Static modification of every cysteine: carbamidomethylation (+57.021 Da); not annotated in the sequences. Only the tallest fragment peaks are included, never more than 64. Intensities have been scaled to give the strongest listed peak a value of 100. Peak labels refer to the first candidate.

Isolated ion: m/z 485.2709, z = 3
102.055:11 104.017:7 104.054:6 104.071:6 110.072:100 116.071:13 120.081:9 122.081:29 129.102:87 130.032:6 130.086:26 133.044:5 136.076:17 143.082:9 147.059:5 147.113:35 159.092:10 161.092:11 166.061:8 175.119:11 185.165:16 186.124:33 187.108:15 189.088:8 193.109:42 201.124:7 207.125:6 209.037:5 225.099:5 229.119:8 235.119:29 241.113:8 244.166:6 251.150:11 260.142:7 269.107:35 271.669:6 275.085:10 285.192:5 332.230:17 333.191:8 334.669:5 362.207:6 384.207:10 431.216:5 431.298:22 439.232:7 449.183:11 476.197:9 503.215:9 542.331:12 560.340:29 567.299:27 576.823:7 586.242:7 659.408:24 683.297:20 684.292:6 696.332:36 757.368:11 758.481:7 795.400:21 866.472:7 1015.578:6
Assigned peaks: immonium E = 102.06, immonium H = 110.07, y1-18 = 129.10, y1-17 = 130.09, y1 = 147.11, a2 = 161.09, b2 = 189.09, y5-18(2+) = 271.67, VGK internal = 285.19, y3 = 332.23, y4 = 431.30, b4 = 439.23, y5-18 = 542.33, y5 = 560.34, y10(2+) = 576.82, y6 = 659.41, b6 = 696.33, y7 = 758.48, b7 = 795.40, y9 = 1015.58
What it could be:
- STLHQEVVEVGKK | 99%
Elemental formula: C63H108N18O21
Theoretical neutral mass: 1452.7936 Da
Mass error: -1.9 ppm
Explained intensity: 48%
Bonds covered: 9 of 12
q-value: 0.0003
Observed mass: 1452.791 Da

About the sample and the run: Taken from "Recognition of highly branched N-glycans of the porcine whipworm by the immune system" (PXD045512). Derived from Trichuris suis. Proteins were cut into peptides with trypsin. Run on Q Exactive.